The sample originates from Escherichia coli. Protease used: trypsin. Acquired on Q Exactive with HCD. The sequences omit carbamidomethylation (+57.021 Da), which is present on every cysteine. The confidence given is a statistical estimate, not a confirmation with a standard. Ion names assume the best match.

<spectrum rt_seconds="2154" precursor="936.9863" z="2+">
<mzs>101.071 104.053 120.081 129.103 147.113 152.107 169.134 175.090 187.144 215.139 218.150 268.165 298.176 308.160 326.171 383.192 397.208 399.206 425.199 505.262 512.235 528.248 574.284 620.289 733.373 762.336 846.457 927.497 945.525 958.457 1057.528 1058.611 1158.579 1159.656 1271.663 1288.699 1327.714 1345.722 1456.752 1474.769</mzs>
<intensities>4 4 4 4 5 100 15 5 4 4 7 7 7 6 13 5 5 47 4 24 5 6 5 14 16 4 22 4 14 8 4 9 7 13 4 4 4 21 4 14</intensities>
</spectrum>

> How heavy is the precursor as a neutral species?
Computed: 1871.958 Da. Method: (m/z − 1.00728) × 2.

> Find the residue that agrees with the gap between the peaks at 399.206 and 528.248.
Here the gap is 129.042, a match for glutamate (E) with its residue mass of 129.043.

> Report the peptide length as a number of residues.
17 amino acid residues.

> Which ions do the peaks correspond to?
y1 +K: 147.113
y2 +A: 218.150
y5 +GTE: 505.262
y6 +D: 620.289
y7 +L: 733.373
y8 +L: 846.457
y9 +V: 945.525
y10 +L: 1058.611
y11 +T: 1159.656
y12 +E: 1288.699
y13 +G: 1345.722
y14 +E: 1474.769
b3 +MAK[Crotonyl]: 399.206
b4 +E: 528.248
y1-18: 129.103
y12-17: 1271.663
y13-18: 1327.714
y14-18: 1456.752
a2: 175.090
int. TL-28: 187.144
int. TL: 215.139
int. AK[Crotonyl]: 268.165
int. K[Crotonyl]E-28: 298.176
int. K[Crotonyl]E-18: 308.160
int. K[Crotonyl]E: 326.171
int. K[Crotonyl]EG: 383.192
int. AK[Crotonyl]E: 397.208
int. K[Crotonyl]EGE: 512.235
imm M: 104.053

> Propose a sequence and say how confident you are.
1) MAK[Crotonyl]EGETLVLLDGTEAK (prob. 99%)

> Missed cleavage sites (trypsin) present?
No missed cleavages.

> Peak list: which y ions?
y1, y2, y5, y6, y7, y8, y9, y10, y11, y12, y13 and y14.

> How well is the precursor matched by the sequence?
The theoretical m/z is 936.9848, which gives an error of +1.6 ppm.

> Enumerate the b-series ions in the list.
b3 and b4.